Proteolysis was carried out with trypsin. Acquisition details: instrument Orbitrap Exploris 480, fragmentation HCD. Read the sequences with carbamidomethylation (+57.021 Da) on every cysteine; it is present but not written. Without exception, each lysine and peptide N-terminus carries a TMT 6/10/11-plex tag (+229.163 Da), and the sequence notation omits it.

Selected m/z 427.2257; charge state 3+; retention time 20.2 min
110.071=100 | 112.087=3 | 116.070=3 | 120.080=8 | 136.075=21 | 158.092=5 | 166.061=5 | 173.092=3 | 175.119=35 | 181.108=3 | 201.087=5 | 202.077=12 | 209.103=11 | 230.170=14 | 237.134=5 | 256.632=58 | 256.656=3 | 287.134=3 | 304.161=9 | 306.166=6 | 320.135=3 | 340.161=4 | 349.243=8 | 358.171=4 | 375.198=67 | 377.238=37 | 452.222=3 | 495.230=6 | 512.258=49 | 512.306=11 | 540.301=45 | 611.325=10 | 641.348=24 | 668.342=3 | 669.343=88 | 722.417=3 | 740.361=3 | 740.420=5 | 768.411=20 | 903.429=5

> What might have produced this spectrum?
- FYEVHAER: high, 99%

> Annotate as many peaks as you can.
immonium H at 110.07 | immonium R-NH3 at 112.09 | immonium F at 120.08 | immonium Y at 136.08 | y1-NH3 at 158.09 | int. AE-CO at 173.09 | y1 at 175.12 | int. HA-CO at 181.11 | int. AE at 201.09 | int. HA at 209.10 | tag ion at 230.17 | int. VH at 237.13 | y4++ at 256.63 | y2-NH3 at 287.13 | y2 at 304.16 | y5++ at 306.17 | a1 at 349.24 | y3-NH3 at 358.17 | y3 at 375.20 | b1 at 377.24 | y7++ at 452.22 | y4-NH3 at 495.23 | y4 at 512.26 | a2 at 512.31 | b2 at 540.30 | y5 at 611.33 | a3 at 641.35 | b3 at 669.34 | y6 at 740.36 | a4 at 740.42 | b4 at 768.41 | y7 at 903.43

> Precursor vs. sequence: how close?
Theory gives m/z 427.2259; the error is then -0.6 ppm.

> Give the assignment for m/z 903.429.
The ion y7 accounts for m/z 903.429: the last 7 residues (YEVHAER), charge 1+.

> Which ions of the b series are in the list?
b1, b2, b3 and b4.